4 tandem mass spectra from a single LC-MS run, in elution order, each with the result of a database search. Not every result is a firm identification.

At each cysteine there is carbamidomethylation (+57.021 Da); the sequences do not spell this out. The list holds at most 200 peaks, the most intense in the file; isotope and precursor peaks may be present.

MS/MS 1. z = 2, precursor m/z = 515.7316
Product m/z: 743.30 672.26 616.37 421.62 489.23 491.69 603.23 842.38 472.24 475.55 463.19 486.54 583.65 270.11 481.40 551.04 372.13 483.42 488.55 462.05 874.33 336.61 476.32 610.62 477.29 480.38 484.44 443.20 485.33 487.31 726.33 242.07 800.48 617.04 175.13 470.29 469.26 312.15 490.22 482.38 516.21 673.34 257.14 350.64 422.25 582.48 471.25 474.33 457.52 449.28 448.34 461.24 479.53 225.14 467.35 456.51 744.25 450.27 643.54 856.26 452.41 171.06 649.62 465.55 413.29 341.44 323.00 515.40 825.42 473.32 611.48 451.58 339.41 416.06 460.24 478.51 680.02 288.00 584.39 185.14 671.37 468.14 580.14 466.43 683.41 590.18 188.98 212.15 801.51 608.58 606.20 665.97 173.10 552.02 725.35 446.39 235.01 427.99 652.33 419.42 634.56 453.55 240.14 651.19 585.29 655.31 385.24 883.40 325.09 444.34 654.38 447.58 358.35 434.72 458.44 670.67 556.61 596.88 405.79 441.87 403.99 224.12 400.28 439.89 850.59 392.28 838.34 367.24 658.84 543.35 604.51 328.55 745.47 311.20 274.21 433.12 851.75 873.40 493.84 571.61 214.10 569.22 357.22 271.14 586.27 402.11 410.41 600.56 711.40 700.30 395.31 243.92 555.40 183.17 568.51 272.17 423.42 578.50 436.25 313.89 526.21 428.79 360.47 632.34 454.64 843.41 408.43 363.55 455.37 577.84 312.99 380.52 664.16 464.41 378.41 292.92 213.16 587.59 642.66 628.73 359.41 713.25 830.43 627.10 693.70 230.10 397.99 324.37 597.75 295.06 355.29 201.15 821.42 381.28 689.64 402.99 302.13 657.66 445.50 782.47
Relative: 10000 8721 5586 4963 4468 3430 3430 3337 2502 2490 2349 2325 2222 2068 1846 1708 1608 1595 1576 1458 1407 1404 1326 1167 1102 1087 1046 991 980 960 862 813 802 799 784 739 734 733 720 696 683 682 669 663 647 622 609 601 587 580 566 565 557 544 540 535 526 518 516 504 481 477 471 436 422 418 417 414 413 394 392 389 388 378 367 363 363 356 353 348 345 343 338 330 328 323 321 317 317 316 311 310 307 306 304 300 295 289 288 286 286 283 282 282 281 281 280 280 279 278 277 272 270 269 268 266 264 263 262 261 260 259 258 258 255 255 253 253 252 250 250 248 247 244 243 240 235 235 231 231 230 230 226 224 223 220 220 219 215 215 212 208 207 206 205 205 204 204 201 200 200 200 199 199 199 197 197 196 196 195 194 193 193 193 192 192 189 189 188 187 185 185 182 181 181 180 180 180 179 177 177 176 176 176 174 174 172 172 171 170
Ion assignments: 743.30 is y6; 672.26 is y5; 421.62 is y7 2+; 603.23 is y4; 842.38 is y7; 472.24 is y8 2+; 270.11 is b3-H2O; 372.13 is y6 2+; 336.61 is y5 2+; 443.20 is y3; 726.33 is y6-NH3; 175.13 is y1; 312.15 is y2; 673.34 is y5 M+1; 744.25 is y6 M+1; 444.34 is y3 M+1; 843.41 is y7 M+1
Match: STVAS(-18.01)CMHR
Reliability: 0.90
Could also be: nothing close
Modified residues: dehydration on S5; Cleavages seen: 8 of 8; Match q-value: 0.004

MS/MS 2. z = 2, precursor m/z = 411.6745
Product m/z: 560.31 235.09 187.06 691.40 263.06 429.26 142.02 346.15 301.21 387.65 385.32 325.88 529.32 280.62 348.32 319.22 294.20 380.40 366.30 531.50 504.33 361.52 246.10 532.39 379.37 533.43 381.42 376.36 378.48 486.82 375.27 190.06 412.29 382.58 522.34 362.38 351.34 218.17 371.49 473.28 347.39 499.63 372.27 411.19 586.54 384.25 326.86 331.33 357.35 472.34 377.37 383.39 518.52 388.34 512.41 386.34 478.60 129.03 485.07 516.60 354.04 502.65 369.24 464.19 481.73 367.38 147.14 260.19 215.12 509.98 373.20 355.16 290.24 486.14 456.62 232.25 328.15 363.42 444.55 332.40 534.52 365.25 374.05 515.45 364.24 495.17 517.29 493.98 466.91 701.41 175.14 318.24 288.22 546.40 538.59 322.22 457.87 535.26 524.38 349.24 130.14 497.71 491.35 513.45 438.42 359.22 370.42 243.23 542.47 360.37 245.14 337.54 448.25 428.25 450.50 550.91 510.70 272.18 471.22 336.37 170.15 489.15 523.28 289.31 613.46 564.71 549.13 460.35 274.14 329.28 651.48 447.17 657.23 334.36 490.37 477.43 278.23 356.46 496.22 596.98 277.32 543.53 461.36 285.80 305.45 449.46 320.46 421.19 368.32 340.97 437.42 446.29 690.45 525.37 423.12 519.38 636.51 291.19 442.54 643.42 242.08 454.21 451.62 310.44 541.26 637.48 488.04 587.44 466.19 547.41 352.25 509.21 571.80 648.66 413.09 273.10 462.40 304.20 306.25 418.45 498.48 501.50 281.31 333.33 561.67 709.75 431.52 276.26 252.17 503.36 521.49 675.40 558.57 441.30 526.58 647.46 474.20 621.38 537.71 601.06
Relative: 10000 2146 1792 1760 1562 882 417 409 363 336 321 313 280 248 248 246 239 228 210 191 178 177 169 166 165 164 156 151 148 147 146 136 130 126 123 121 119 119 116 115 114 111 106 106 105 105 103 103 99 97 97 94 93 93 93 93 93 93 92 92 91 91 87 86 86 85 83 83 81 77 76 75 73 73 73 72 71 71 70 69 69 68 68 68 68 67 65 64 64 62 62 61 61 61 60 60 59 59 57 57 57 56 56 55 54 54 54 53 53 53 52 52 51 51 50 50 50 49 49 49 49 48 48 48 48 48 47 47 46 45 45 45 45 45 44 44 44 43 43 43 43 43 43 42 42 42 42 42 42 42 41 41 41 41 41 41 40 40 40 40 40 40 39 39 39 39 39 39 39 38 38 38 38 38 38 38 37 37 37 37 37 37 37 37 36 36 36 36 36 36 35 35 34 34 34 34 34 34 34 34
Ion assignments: 560.31 is y5; 235.09 is a2; 691.40 is y6; 263.06 is b2; 429.26 is y4; 346.15 is y6 2+; 301.21 is y3; 280.62 is y5 2+; 366.30 is a3
Match: MMMQS(-18.01)GR
Reliability: 0.80
Could also be: something else 0.20

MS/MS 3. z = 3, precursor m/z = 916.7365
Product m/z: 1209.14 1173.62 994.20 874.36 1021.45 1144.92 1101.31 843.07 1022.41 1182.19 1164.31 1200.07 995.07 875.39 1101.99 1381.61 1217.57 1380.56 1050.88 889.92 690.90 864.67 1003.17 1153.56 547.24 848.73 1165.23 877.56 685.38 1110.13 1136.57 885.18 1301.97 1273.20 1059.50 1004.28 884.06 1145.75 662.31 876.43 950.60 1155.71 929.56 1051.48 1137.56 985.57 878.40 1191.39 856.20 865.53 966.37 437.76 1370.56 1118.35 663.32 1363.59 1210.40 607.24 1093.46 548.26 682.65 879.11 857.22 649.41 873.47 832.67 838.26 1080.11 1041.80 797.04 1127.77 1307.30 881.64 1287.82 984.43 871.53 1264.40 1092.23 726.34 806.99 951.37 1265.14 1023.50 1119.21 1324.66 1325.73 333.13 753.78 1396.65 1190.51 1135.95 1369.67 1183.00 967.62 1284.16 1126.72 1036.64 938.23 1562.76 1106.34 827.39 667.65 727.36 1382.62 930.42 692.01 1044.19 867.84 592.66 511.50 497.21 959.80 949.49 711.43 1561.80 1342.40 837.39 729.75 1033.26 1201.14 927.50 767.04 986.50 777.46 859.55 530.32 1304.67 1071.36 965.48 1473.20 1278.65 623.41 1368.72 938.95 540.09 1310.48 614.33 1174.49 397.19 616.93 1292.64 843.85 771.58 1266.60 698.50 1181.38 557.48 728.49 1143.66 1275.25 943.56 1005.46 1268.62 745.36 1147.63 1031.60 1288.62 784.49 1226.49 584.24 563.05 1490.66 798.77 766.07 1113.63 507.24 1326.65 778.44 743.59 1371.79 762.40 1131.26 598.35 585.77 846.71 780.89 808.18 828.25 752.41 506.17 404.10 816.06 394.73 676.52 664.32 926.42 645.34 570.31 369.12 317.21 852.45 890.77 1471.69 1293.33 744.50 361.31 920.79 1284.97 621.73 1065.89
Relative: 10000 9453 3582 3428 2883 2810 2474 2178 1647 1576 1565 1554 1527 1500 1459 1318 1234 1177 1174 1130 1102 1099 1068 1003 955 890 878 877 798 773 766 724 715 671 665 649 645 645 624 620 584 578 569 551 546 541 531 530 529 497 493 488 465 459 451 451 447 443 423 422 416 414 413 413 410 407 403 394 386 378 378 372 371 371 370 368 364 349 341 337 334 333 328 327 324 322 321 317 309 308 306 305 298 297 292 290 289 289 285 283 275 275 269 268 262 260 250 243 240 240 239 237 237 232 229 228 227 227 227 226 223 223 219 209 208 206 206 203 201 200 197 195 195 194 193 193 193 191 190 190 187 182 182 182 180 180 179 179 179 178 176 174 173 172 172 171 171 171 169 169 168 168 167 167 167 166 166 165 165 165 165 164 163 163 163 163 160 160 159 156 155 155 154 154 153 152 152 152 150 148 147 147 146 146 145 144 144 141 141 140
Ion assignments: nothing assigned
Match: unknown

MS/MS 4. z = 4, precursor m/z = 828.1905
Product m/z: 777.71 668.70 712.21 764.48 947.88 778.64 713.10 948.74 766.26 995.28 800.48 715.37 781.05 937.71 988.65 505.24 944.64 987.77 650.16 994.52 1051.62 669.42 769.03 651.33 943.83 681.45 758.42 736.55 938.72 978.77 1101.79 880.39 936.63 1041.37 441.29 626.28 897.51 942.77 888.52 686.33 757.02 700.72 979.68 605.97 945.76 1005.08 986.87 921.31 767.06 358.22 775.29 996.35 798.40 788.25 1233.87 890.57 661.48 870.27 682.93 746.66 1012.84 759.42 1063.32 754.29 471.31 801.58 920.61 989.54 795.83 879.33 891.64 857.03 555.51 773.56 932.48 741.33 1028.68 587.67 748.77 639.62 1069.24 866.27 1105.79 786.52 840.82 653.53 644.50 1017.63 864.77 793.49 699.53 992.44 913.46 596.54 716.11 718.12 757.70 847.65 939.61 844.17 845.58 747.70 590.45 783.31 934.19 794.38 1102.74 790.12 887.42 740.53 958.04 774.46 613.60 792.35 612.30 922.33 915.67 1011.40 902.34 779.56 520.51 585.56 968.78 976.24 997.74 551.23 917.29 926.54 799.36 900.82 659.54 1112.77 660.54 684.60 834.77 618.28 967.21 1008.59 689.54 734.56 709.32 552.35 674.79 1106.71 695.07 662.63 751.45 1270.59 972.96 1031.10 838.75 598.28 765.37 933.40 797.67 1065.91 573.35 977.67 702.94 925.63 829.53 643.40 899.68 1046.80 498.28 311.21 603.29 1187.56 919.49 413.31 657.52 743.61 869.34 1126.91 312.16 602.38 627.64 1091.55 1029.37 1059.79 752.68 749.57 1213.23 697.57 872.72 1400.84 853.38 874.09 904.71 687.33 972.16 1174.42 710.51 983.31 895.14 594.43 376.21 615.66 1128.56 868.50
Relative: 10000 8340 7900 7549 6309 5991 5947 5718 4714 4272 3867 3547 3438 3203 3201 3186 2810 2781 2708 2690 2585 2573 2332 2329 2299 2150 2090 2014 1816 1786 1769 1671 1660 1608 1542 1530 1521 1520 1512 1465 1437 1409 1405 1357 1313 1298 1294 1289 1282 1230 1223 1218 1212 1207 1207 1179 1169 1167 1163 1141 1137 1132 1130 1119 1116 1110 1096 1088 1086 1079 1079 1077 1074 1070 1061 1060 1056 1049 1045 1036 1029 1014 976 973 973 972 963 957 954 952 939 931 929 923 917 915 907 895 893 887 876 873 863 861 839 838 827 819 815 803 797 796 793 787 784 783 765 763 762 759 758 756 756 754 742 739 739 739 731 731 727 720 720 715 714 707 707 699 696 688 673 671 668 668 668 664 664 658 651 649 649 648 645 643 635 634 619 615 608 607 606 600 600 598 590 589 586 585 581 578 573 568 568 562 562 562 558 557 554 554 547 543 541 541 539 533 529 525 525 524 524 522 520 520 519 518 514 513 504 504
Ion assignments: 777.71 is y15 2+; 668.70 is y13 2+; 712.21 is y14 2+; 947.88 is y18 2+; 766.26 is b13 2+; 944.64 is b16 2+; 1041.37 is y20 2+; 626.28 is y6; 888.52 is b7; 890.57 is y17 2+; 773.56 is b6; 1105.79 is y21 2+; 925.63 is y9
Match: RNELFLDVLESVN(+0.98)LLMSPQGQVLSAHVSGR
Reliability: 0.35
Could also be: RNELFLDVLESVNLLMSPQGQVLSAHVSGR picked at isotope +1 0.10; RN(+0.98)ELFLDVLESVNLLMSPQGQVLSAHVSGR 0.05; something else 0.50

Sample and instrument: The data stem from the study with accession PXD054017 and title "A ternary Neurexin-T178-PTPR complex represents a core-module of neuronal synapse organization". The study covers Mus musculus and Rattus norvegicus. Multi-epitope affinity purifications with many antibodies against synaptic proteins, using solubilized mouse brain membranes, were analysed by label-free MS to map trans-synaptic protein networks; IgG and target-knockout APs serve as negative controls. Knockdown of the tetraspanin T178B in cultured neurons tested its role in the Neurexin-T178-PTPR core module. Sample details: material: brain membrane fraction; treatment: affinity purification with anti-TAFA1; method: Orbitrap Elite, CID top10. The peptides come from proteins digested with trypsin. Method used for fragmentation: CID. Fragment masses are of low resolution, good to about 0.5 m/z.